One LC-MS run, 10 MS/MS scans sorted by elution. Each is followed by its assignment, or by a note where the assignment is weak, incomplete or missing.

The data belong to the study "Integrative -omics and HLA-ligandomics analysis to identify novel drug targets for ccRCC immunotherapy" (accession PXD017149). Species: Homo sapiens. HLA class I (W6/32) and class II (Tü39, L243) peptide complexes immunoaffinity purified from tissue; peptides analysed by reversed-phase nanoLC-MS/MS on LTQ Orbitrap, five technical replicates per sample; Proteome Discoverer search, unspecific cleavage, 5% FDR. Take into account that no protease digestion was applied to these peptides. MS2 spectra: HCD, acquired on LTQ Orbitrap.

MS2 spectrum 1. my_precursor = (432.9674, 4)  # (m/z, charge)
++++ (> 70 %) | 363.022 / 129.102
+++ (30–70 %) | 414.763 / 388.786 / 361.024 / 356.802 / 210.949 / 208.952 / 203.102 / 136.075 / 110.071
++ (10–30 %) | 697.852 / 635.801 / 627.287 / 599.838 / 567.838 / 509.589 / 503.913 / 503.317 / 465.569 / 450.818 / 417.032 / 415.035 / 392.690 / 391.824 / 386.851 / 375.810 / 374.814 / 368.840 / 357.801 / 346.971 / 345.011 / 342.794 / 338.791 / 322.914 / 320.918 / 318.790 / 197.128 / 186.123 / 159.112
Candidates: {"AGKSVTCHVKHYTNPS": "60%", "other": "40%"}
What each peak is:
* 136.08 = imm Y
* 203.10 = y2
* 110.07 = imm H
* 509.59 = b14^3
* 697.85 = b13-H2O^2
* 392.69 = b8^2

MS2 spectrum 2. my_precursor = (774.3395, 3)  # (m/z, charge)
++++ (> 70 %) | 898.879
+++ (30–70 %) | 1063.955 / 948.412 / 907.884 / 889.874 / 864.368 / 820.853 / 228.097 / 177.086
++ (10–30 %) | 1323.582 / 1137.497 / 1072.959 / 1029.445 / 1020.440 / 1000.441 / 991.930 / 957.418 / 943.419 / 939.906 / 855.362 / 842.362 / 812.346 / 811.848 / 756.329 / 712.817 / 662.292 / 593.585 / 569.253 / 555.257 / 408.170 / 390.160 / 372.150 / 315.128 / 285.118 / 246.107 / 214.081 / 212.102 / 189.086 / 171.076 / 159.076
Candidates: {"NPGSSERGSAGHWTSESSVSGSTG": "99%"}
What each peak is:
* 898.88 = b18-H2O^2
* 177.09 = y2
* 907.88 = b18^2
* 948.41 = b19-H2O^2
* 1063.96 = b22-H2O^2
* 820.85 = b16^2
* 864.37 = b17^2
* 1137.50 = b12
* 662.29 = b13^2
* 712.82 = b14^2
* 855.36 = b9-NH3
* 159.08 = y2-H2O
* 1020.44 = b21-H2O^2
* 957.42 = b19^2
* 943.42 = b10
* 569.25 = b12^2
* 1029.45 = b21^2
* 991.93 = b20-H2O^2
* 1072.96 = b22^2
* 1000.44 = b11
* 171.08 = internal-TS-H2O
* 812.35 = b16-NH3^2
* 811.85 = b16-H2O^2
* 189.09 = internal-TS
* 756.33 = b15^2
* 246.11 = y3-H2O
* 408.17 = y5
* 939.91 = y19^2
* 390.16 = y5-H2O
* 1323.58 = b13
* 212.10 = b2

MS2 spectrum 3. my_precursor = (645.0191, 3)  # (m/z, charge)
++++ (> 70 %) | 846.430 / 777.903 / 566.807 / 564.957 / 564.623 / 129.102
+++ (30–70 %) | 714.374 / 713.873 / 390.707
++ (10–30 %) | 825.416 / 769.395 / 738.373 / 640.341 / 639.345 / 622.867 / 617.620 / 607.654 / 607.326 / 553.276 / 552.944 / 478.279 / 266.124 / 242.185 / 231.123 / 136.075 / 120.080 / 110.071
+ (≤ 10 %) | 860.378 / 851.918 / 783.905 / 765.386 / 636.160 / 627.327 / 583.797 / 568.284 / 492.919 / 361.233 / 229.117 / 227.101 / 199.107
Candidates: {"IKHQFLLTGDTQGRYR": "90%"}
What each peak is:
* 564.96 = y14^3 isotope
* 564.62 = y14^3
* 777.90 = y13^2
* 846.43 = y14^2
* 714.37 = y12^2 isotope
* 713.87 = y12^2
* 390.71 = y6^2
* 110.07 = imm H
* 640.34 = y11^2
* 769.40 = y13-NH3^2
* 242.19 = b2
* 120.08 = imm F
* 136.08 = imm Y
* 639.35 = p-NH3^3
* 583.80 = y10^2
* 361.23 = b3-H2O

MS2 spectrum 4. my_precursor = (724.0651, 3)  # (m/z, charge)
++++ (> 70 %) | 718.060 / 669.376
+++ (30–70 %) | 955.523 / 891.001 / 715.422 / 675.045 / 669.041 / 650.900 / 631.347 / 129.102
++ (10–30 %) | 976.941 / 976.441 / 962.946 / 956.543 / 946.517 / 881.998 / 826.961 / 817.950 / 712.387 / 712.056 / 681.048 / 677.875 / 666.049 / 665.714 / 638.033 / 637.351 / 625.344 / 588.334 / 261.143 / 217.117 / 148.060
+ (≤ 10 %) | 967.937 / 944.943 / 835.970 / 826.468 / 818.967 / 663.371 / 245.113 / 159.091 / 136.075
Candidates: {"EEKAVLRKERDNLAKELE": "90%"}
What each peak is:
* 718.06 = p-H2O^3
* 955.52 = b16^2
* 891.00 = b15^2
* 946.52 = b16-H2O^2
* 261.14 = y2
* 148.06 = y1
* 826.96 = b14^2
* 882.00 = b15-H2O^2
* 681.05 = y17^3
* 638.03 = y16^3
* 956.54 = y16^2
* 817.95 = b14-H2O^2
* 677.88 = b11^2
* 826.47 = b7

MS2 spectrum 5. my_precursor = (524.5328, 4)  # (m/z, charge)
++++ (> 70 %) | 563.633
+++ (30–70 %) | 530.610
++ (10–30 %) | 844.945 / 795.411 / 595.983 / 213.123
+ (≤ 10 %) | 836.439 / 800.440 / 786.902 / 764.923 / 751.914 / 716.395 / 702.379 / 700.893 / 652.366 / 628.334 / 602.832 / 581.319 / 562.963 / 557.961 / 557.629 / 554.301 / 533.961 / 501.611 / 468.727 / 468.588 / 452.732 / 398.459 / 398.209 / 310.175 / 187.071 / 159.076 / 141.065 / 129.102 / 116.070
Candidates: {"GEAQVKIWRRSYDVPPPP": "90%"}
What each peak is:
* 563.63 = b14^3
* 530.61 = b13^3
* 844.95 = b14^2
* 795.41 = b13^2
* 595.98 = b15^3
* 213.12 = y2
* 116.07 = y1
* 187.07 = b2
* 159.08 = a2
* 310.18 = y3
* 628.33 = b16^3
* 836.44 = b14-NH3^2
* 786.90 = b13-NH3^2

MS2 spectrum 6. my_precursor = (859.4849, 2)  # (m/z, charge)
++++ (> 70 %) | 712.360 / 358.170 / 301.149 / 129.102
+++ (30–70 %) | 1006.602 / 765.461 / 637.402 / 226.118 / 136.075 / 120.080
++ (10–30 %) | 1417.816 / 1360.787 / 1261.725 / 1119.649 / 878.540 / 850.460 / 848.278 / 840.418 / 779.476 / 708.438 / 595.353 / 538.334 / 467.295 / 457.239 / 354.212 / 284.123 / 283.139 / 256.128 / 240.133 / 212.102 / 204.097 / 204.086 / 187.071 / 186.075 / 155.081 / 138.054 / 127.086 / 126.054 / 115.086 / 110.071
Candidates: {"AGIPQKIAVQPGTVGPQG": "99%"}
What each peak is:
* 712.36 = y8
* 301.15 = y3
* 358.17 = y4
* 226.12 = internal-PQ
* 1006.60 = b10
* 637.40 = internal-PQKIAV
* 354.21 = internal-PQK
* 187.07 = y2-NH3
* 708.44 = b7
* 155.08 = internal-PG
* 283.14 = y3-H2O
* 878.54 = b9
* 457.24 = y5
* 284.12 = y3-NH3
* 1360.79 = b14
* 127.09 = internal-PG-CO
* 1261.73 = b13
* 204.10 = y2
* 779.48 = b8
* 538.33 = internal-PQKIA
* 1417.82 = b15
* 595.35 = b6
* 840.42 = y9
* 467.30 = internal-IPQK
* 256.13 = internal-PGT

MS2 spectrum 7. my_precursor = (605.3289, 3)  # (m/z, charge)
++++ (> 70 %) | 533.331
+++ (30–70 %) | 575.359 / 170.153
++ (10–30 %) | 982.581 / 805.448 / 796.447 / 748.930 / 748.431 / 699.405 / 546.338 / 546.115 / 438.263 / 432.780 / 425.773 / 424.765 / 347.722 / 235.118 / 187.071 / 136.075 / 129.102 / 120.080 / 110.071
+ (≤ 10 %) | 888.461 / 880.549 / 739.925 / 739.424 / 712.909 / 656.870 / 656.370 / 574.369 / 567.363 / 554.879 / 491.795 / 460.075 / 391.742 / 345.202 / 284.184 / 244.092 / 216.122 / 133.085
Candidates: {"HPKFIVGFTRQLANEG": "90%"}
What each peak is:
* 235.12 = b2
* 120.08 = imm F
* 110.07 = imm H
* 187.07 = y2-H2O
* 805.45 = b14^2
* 748.93 = b13^2 isotope
* 748.43 = b13^2
* 796.45 = b14-H2O^2
* 712.91 = b12^2
* 739.93 = b13-NH3^2
* 656.87 = b11^2 isotope
* 739.42 = b13-H2O^2
* 345.20 = b3-H2O
* 888.46 = y8
* 656.37 = b11^2

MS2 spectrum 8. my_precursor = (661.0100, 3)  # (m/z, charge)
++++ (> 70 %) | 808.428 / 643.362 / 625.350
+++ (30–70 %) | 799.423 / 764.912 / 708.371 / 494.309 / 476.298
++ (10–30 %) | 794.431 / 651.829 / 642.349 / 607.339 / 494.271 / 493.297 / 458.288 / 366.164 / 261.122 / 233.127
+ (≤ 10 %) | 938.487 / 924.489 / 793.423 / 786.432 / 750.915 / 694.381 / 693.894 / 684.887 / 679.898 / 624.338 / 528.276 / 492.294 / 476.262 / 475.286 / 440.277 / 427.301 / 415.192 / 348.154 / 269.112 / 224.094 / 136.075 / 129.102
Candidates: {"NDSGPRRYTIAALLSPYS": "90%"}
What each peak is:
* 808.43 = b15^2
* 799.42 = b15-H2O^2
* 708.37 = b13^2
* 764.91 = b14^2
* 651.83 = b12^2
* 366.16 = y3
* 348.15 = y3-H2O
* 938.49 = b17^2
* 136.08 = imm Y
* 269.11 = y2

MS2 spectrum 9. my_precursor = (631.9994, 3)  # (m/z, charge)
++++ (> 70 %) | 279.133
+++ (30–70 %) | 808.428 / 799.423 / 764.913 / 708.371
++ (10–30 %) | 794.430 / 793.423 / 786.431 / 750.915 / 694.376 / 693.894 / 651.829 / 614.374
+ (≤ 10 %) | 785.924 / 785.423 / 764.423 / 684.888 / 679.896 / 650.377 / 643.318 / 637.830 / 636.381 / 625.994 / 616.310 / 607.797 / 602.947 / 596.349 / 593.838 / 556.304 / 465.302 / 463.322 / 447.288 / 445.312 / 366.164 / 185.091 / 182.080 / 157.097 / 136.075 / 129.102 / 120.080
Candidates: {"NDSGPRRYTIAALLSPY": "90%"}
What each peak is:
* 279.13 = y2
* 808.43 = b15^2
* 708.37 = b13^2
* 764.91 = b14^2
* 799.42 = b15-H2O^2
* 651.83 = b12^2
* 366.16 = y3
* 157.10 = internal-SP-CO
* 185.09 = internal-SP
* 136.08 = imm Y
* 616.31 = b11^2
* 182.08 = y1
* 643.32 = b12-NH3^2
* 625.99 = p-H2O^3
* 607.80 = b11-NH3^2

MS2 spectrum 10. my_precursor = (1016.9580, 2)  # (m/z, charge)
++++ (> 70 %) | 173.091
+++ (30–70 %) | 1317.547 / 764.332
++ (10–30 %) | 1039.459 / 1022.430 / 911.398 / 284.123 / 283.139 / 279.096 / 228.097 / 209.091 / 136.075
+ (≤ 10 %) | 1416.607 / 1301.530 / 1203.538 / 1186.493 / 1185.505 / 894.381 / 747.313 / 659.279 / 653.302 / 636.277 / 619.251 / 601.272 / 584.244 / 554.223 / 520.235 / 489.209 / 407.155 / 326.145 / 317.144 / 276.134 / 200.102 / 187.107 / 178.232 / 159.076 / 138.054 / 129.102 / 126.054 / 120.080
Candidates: {"YPNNFQFQYDVSSAAQPG": "90%"}
What each peak is:
* 173.09 = y2
* 1317.55 = b10
* 764.33 = b6
* 1039.46 = b8
* 283.14 = y3-H2O
* 911.40 = b7
* 136.08 = imm Y
* 1022.43 = b8-NH3
* 279.10 = internal-YD
* 284.12 = y3-NH3
* 636.28 = b5
* 276.13 = internal-FQ
* 747.31 = b6-NH3
* 317.14 = internal-SSAA
* 200.10 = internal-AQ
* 601.27 = internal-PNNFQ
* 159.08 = internal-SA
* 894.38 = b7-NH3
* 489.21 = b4
* 554.22 = internal-FQYD
* 1416.61 = b11
* 187.11 = internal-VS
* 120.08 = imm F
* 326.15 = internal-PNN
* 619.25 = b5-NH3
* 407.16 = internal-QYD
* 1185.51 = b9-NH3